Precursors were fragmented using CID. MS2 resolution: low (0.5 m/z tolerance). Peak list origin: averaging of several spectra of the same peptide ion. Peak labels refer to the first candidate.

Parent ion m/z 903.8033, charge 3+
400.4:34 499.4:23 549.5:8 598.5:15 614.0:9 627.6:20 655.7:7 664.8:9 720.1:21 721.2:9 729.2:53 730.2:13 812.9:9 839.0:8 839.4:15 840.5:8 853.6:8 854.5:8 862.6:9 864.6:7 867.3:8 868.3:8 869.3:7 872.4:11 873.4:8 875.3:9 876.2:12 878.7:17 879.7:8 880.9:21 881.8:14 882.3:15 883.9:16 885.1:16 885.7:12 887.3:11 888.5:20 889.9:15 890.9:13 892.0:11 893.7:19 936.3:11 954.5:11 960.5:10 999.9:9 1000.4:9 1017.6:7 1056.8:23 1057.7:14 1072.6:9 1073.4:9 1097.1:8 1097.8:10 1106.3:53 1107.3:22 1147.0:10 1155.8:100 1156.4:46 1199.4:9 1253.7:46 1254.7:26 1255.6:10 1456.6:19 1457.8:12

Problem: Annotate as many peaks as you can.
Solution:
ion	m/z
y3	400.4
y4	499.4
y5	598.5
y7	839.4
y8	954.5
y11	1253.7
y11++	627.6
y21++	1199.4
b9	960.5
b11++	614.0
b12++	664.8
b13	1456.6
b13++	729.2
b16++	878.7
b17++	936.3
b18++	1000.4
b19++	1056.8
b20++	1106.3
b21++	1155.8
b13-H2O++	720.1
b20-H2O++	1097.1
b5 or b10++	549.5
y7 M+1	840.5
y11 M+1	1254.7

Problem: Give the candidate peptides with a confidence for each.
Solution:
#1 AQLHVQGLLHETEPSDDQIVVPQR: high

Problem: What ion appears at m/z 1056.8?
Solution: m/z 1056.8 represents b19++, namely the first 19 residues (AQLHVQGLLHETEPSDDQI), charge 2+.

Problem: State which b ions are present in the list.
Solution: b9, b11, b12, b13, b16, b17, b18, b19, b20 and b21.

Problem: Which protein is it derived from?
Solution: Protein spinster homolog 1 (Spns1, Q2YDU8), residues 492 to 515.

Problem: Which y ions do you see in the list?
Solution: y3, y4, y5, y7, y8, y11 and y21.